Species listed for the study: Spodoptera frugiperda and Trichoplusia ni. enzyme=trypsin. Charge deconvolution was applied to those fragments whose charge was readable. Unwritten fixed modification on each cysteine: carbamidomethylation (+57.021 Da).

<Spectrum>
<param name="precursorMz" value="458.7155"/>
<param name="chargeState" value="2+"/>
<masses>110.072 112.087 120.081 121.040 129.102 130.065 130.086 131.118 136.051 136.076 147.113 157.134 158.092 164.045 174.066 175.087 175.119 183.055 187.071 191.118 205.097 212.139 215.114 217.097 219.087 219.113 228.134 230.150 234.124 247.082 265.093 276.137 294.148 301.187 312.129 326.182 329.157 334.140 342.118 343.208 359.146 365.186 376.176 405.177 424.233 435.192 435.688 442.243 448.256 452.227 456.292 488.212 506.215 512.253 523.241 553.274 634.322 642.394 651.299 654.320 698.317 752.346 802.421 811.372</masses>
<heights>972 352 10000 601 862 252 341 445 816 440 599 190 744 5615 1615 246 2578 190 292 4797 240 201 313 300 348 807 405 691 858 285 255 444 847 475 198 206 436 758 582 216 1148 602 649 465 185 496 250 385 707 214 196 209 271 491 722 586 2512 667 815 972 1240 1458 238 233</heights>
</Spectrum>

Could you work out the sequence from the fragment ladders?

The precursor is at m/z 458.7155, its charge is 2+, and its neutral mass is 915.416 Da.

y ladder, starting at 19.018 for water plus a proton, read from the C-terminus:
y1 147.113: +128.095 = K
y2 294.148: +147.035 = M(+15.99)
y3 365.186: +71.038 = A
y4 512.253: +147.067 = F
y ion 698.317: +186.064 = perhaps W, or A + D, or E + G (order unknown)
The whole peptide (MH+) lies 218.11 above the last y ion, matching perhaps A + F (order unknown)

b ions in order from the N-terminus, measured from a proton (1.007):
b2 219.113: +218.106 = perhaps A + F (order unknown)
b3 276.137: +57.024 = G
b4 405.177: +129.040 = E

Combined: [gap 218.106]GEFAM[Oxidation]K. These steps give only the mass of each gap.

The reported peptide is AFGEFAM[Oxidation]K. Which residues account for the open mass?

218.106 = AF (calculated 218.106)
The whole peptide comes to 915.416 Da, against 915.416 measured.

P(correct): 99%
Peak identities: 120.081 [imm(F)], 191.118 [a2], 634.322 [y6-CH4SO], 698.317 [y6], 129.102 [y1-H2O], 294.148 [y2], 219.113 [b2], 334.140 [FGE internal], 448.256 [y4-CH4SO], 230.150 [y2-CH4SO], 365.186 [y3], 147.113 [y1], 512.253 [y4], 301.187 [y3-CH4SO], 405.177 [b4], 276.137 [b3], 130.086 [y1-NH3]